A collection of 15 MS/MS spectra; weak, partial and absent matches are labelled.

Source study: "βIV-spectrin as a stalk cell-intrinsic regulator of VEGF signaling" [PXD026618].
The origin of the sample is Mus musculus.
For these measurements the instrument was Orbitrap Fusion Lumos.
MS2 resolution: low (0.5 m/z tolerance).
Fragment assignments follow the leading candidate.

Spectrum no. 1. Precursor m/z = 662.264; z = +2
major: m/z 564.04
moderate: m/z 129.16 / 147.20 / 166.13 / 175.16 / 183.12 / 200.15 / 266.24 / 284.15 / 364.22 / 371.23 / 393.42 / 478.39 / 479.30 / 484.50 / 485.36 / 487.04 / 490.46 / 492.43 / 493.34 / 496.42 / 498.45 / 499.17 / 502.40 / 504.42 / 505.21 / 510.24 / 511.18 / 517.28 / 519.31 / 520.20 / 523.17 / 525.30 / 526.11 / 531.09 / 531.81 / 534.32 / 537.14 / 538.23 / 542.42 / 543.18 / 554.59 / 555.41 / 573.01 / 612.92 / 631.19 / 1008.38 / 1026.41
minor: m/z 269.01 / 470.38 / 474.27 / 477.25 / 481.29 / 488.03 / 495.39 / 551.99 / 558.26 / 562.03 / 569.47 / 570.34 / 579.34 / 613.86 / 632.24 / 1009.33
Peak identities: 147.20 -> y1 +K; 284.15 -> y2 +H; 510.24 -> y4 +PE; 519.31 -> y9^2; 200.15 -> b2 +AQ; 129.16 -> y1-H2O; 266.24 -> y2-H2O; 579.34 -> y5-H3PO4; 1026.41 -> y10-H3PO4; 183.12 -> b2-NH3; 269.01 -> b3-H2O; 543.18 -> b6-NH3
Candidate: AQSGTDSS[Phospho]PEHK 85%; AQSGT[Phospho]DSSPEHK 5%
Modified residues: phosphorylation on S8
Calculated monoisotopic mass: 1322.5140 Da
Share of listed intensity explained: 20%
From protein: Serine/arginine repetitive matrix protein 2 (Srrm2, Q8BTI8)
Protein's organism: Mus musculus
Observed mass: 1322.513 Da

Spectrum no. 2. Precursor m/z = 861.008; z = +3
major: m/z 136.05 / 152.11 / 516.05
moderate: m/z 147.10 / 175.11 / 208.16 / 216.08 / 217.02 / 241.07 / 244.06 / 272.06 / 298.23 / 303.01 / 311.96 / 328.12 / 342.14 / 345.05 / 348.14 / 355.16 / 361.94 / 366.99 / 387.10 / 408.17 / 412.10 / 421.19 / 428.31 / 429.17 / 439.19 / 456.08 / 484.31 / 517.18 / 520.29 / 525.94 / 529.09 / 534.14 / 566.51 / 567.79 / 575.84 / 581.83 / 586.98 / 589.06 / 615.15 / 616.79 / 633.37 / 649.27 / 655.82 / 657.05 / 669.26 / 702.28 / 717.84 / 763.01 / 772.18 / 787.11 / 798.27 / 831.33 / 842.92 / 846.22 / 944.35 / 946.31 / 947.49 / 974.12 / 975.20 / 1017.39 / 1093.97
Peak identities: none
Candidate: no peptide assigned
Observed mass: 2580.002 Da

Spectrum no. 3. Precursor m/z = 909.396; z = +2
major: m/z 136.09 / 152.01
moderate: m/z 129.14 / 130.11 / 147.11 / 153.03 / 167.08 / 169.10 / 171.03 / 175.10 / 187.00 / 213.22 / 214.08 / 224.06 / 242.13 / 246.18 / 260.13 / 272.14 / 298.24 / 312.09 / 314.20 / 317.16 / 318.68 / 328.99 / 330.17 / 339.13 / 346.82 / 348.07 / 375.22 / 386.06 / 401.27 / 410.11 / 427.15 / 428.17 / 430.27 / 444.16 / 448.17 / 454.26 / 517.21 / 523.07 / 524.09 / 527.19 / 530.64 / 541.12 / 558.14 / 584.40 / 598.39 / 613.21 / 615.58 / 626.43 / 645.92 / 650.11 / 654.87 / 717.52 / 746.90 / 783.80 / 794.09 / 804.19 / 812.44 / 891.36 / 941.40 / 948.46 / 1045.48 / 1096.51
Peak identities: 147.11 -> y1 +K; 246.18 -> y2 +V; 317.16 -> y3 +A; 430.27 -> y4 +L; 517.21 -> y5 +S; 717.52 -> y7 +SL; 891.36 -> y9 +SS; 948.46 -> y10 +G; 1045.48 -> y11 +P; 129.14 -> y1-H2O; 386.06 -> b5-H2O
Candidate: GSSGDSDS[Phospho]PGSSSLSLAVK 65%; GSS[Phospho]GDSDSPGSSSLSLAVK 15%; GSSGDS[Phospho]DSPGSSSLSLAVK 10%; GS[Phospho]SGDSDSPGSSSLSLAVK 10%
From protein: SH3 and PX domain-containing protein 2A (Sh3pxd2a, O89032)
Protein's organism: Mus musculus
Observed mass: 1816.777 Da

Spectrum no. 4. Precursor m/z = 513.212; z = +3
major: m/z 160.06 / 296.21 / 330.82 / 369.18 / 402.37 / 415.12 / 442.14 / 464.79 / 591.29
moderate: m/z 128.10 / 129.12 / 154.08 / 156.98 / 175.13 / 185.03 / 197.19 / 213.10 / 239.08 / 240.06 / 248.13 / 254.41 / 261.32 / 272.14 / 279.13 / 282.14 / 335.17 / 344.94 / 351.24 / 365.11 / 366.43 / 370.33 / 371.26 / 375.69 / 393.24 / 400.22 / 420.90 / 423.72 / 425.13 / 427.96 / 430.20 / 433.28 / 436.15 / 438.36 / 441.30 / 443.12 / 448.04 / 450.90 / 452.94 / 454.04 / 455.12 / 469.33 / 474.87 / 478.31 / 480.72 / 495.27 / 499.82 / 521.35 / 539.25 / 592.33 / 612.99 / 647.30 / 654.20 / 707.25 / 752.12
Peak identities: 175.13 -> y1 +R; 272.14 -> y2 +P; 369.18 -> y3 +P; 752.12 -> y6 +DTS[Phospho]; 425.13 -> y7^2 +P; 393.24 -> b3 +VRH; 197.19 -> b3^2; 351.24 -> y3-H2O; 539.25 -> y5-H3PO4; 591.29 -> b5-H3PO4; 296.21 -> b5-H3PO4^2; 402.37 -> b7-H3PO4^2; 452.94 -> b8-H3PO4^2; 480.72 -> prec-H3PO4^3; 370.33 -> y3 iso1; 592.33 -> b5-H3PO4 iso1
Candidate: VRHDT[Phospho]PDTS[Phospho]PPR 98%
Modified residues: phosphorylation on T5 and phosphorylation on S9
Calculated monoisotopic mass: 1536.6123 Da
Share of listed intensity explained: 30%
From protein: BUD13 homolog (Bud13, Q8R149)
Protein's organism: Mus musculus
Observed mass: 1536.614 Da

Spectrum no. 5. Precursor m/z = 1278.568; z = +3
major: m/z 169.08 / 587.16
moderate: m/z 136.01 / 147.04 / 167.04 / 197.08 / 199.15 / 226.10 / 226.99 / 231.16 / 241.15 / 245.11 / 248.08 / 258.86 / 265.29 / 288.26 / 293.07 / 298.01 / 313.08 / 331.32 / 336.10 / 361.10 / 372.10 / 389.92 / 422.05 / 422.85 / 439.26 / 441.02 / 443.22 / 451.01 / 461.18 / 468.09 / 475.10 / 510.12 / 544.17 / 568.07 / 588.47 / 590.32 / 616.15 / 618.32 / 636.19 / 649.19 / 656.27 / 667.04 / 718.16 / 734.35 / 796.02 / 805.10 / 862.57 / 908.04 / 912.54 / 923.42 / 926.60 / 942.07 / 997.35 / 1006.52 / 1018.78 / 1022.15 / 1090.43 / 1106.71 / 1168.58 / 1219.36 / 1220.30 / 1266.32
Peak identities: none
Candidate: unassigned
Observed mass: 3832.682 Da

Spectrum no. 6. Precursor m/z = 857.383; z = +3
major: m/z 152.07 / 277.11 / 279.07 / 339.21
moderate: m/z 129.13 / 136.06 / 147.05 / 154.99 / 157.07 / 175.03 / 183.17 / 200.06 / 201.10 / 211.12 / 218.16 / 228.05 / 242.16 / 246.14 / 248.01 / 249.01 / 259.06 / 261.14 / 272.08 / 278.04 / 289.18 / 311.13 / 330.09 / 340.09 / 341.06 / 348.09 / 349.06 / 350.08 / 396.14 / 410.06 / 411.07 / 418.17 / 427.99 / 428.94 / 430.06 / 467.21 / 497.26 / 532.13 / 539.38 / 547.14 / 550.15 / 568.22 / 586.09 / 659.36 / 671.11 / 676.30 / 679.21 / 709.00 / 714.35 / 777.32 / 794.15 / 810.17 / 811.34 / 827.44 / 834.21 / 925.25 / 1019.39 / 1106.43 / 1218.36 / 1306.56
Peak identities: none
Candidate: no reliable match
Observed mass: 2569.127 Da

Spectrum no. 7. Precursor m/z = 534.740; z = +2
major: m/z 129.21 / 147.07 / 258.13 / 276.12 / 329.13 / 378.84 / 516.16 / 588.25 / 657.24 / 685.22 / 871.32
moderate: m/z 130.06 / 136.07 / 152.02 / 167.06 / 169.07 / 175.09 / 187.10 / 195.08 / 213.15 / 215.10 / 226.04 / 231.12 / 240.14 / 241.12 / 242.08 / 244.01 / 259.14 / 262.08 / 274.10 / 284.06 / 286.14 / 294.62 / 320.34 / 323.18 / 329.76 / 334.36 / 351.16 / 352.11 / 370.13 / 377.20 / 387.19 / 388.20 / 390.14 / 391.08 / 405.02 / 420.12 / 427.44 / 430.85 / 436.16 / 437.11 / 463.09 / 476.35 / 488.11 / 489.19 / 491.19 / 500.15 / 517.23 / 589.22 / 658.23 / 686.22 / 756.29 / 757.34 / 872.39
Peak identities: 175.09 -> y1 +R; 390.14 -> y3 +SQ; 491.19 -> y4 +T; 588.25 -> y5 +P; 294.62 -> y5^2; 215.10 -> b2 +VD; 657.24 -> y6-H3PO4; 756.29 -> y7-H3PO4; 871.32 -> y8-H3PO4; 463.09 -> b4-H2O; 187.10 -> a2; 286.14 -> a3 or y2-NH3; 589.22 -> y5 iso1; 658.23 -> y6-H3PO4 iso1; 757.34 -> y7-H3PO4 iso1; 872.39 -> y8-H3PO4 iso1
Candidate: VDVS[Phospho]PTSQR 99%
Modified residues: phosphorylation on S4
Calculated monoisotopic mass: 1067.4649 Da
Share of listed intensity explained: 27%
From protein: Aconitate hydratase, mitochondrial (Aco2, Q99KI0)
Protein's organism: Mus musculus
Observed mass: 1067.465 Da

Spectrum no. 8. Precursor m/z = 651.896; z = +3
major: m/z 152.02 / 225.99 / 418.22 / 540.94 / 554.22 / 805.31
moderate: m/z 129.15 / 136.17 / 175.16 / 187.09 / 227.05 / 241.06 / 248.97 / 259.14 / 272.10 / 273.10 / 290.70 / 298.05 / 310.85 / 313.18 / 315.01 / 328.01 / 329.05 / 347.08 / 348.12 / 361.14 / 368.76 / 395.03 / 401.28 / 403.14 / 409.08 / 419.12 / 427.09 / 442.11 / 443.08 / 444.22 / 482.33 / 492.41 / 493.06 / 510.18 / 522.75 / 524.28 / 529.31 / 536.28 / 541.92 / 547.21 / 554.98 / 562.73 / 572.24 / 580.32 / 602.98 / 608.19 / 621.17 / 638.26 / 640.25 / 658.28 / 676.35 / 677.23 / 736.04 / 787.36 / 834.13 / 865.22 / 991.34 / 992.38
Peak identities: 175.16 -> y1 +R; 361.14 -> y3 +GE; 418.22 -> y4 +G; 547.21 -> y5 +E; 676.35 -> y6 +E; 805.31 -> y7 +E; 403.14 -> y7^2; 991.34 -> y9 +GE; 482.33 -> b8^2; 658.28 -> y6-H2O; 787.36 -> y7-H2O; 608.19 -> b6-H3PO4; 368.76 -> b7-H3PO4^2; 677.23 -> y6 iso1; 992.38 -> y9 iso1
Candidate: KGS[Phospho]GS[Phospho]EQEGEEEEGGER 99%
Modified residues: phosphorylation on S3 and phosphorylation on S5
Calculated monoisotopic mass: 1952.6674 Da
Share of listed intensity explained: 26%
From protein: RNA polymerase-associated protein CTR9 homolog (Ctr9, Q62018)
Protein's organism: Mus musculus
Observed mass: 1952.666 Da

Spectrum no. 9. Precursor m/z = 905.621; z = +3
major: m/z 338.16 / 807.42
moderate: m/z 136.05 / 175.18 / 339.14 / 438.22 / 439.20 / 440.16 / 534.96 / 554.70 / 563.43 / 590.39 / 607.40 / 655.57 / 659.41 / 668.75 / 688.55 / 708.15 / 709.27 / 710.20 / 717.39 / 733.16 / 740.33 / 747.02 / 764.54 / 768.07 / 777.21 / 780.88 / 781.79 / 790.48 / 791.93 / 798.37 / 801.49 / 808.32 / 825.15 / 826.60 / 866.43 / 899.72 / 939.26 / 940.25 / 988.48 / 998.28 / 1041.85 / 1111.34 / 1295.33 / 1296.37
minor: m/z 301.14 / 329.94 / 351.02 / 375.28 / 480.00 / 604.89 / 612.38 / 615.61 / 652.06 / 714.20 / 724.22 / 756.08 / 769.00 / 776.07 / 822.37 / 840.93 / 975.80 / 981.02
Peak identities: none
Candidate: no peptide assigned
Observed mass: 2713.841 Da

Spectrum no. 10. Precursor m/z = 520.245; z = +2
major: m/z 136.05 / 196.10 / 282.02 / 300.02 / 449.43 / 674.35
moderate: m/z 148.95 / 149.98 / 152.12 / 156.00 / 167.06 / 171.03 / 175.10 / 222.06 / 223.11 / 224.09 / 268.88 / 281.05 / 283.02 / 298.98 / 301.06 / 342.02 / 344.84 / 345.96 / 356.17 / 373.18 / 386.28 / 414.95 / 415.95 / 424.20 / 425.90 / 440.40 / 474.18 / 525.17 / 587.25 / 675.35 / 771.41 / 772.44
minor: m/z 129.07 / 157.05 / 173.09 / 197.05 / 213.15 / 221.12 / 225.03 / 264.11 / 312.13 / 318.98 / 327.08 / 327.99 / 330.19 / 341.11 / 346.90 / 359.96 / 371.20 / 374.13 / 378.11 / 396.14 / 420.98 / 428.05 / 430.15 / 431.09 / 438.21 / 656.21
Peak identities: 175.10 -> y1 +R; 373.18 -> y3 +PT; 474.18 -> y4 +T; 587.25 -> y5 +L; 674.35 -> y6 +S; 771.41 -> y7 +P; 386.28 -> y7^2; 268.88 -> b2 +TS[Phospho]; 356.17 -> y3-NH3; 171.03 -> b2-H3PO4; 374.13 -> y3 iso1; 675.35 -> y6 iso1; 772.44 -> y7 iso1
Candidate: TS[Phospho]PSLTPTR 85%; T[Phospho]SPSLTPTR 10%
Modified residues: phosphorylation on S2
Calculated monoisotopic mass: 1038.4747 Da
Share of listed intensity explained: 27%
From protein: Caskin-2 (Caskin2, Q8VHK1)
Protein's organism: Mus musculus
Observed mass: 1038.475 Da

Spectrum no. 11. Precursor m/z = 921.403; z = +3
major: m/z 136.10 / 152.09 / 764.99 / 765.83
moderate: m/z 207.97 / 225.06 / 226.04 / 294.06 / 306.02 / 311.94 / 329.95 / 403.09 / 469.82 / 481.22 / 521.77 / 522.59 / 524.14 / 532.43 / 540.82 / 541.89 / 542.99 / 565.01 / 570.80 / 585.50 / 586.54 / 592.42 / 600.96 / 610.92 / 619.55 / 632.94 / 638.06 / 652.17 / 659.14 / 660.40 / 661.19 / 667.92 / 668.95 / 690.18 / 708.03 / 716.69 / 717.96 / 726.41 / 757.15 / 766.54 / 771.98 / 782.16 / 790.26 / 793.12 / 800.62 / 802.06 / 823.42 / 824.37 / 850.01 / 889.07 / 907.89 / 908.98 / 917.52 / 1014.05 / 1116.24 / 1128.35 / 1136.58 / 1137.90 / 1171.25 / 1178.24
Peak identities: none
Candidate: none found
Observed mass: 2761.187 Da

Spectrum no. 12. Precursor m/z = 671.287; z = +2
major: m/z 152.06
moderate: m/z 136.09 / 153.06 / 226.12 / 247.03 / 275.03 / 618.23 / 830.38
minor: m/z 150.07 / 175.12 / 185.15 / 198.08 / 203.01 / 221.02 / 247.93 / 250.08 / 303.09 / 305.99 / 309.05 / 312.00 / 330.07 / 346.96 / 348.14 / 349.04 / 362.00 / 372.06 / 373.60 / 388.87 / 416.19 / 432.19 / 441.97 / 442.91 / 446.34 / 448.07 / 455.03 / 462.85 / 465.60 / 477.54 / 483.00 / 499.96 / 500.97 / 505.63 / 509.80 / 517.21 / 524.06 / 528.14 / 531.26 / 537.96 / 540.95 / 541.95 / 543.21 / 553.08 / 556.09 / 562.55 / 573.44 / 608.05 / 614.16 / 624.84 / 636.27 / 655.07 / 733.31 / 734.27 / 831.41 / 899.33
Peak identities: none
Candidate: no reliable match
Observed mass: 1340.559 Da

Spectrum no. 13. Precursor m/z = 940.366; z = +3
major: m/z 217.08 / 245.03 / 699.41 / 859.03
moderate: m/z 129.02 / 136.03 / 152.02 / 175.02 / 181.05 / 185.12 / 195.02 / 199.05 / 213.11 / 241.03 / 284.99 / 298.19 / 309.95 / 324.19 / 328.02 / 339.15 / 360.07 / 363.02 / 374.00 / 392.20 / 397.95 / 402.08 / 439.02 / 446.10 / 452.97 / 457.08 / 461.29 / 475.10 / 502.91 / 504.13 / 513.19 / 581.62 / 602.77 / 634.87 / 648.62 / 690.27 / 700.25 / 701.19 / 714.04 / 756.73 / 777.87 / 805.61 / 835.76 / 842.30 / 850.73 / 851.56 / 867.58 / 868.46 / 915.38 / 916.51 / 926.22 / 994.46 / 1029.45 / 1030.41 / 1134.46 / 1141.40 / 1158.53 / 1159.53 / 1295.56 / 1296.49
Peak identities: none
Candidate: unknown
Observed mass: 2818.076 Da

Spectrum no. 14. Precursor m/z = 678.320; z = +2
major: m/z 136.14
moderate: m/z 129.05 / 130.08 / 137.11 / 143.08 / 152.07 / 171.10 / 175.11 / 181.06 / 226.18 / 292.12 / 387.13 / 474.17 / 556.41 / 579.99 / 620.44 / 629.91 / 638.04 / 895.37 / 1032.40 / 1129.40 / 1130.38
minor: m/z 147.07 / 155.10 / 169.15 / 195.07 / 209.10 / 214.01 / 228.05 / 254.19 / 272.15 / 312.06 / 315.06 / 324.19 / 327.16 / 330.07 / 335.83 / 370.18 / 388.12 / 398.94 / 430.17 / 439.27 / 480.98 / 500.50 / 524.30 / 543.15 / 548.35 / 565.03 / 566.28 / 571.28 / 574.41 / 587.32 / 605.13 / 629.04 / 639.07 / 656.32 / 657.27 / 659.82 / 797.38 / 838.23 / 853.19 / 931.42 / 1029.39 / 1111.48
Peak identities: 175.11 -> y1 +R; 387.13 -> y3 +PD; 1029.39 -> y8; 226.18 -> b2 +KP; 327.16 -> b3 +T; 474.17 -> b4 +F; 370.18 -> y3-NH3; 543.15 -> y5-H3PO4; 312.06 -> y5-H2O^2; 656.32 -> y6-H3PO4; 931.42 -> y8-H3PO4; 1032.40 -> y9-H3PO4; 209.10 -> b2-NH3; 388.12 -> y3 iso1
Candidate: KPTFQLSS[Phospho]PDR 50%; KPTFQLS[Phospho]SPDR 45%
From protein: Deoxynucleotidyltransferase terminal-interacting protein 2 (Dnttip2, Q8R2M2)
Protein's organism: Mus musculus
Observed mass: 1354.625 Da

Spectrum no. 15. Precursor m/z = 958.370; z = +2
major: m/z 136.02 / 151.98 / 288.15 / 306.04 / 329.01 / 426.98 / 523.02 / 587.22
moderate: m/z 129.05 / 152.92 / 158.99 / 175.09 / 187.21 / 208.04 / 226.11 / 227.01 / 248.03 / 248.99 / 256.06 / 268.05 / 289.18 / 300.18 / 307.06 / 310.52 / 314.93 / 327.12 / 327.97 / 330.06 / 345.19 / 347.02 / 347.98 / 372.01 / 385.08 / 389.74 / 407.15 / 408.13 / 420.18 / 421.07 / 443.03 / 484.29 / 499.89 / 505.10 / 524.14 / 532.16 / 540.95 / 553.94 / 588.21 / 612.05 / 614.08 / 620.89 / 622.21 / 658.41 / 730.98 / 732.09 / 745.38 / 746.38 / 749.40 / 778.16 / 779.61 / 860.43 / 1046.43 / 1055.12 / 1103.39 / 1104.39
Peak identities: 175.09 -> y1 +R; 288.15 -> y2 +L; 587.22 -> y5 +PSD; 658.41 -> y6 +A; 745.38 -> y7 +S; 860.43 -> y8 +D; 1046.43 -> y9 +W; 1103.39 -> y10 +G; 345.19 -> b4; 256.06 -> b3-H2O; 327.12 -> b4-H2O; 588.21 -> y5 iso1; 746.38 -> y7 iso1; 1104.39 -> y10 iso1
Candidate: GESAADS[Phospho]DGWDSAPSDLR 85%; GES[Phospho]AADSDGWDSAPSDLR 10%
Modified residues: phosphorylation on S7
Calculated monoisotopic mass: 1914.7269 Da
Share of listed intensity explained: 22%
From protein: PHD finger protein 23 (Phf23, Q8BSN5)
Protein's organism: Mus musculus
Observed mass: 1914.725 Da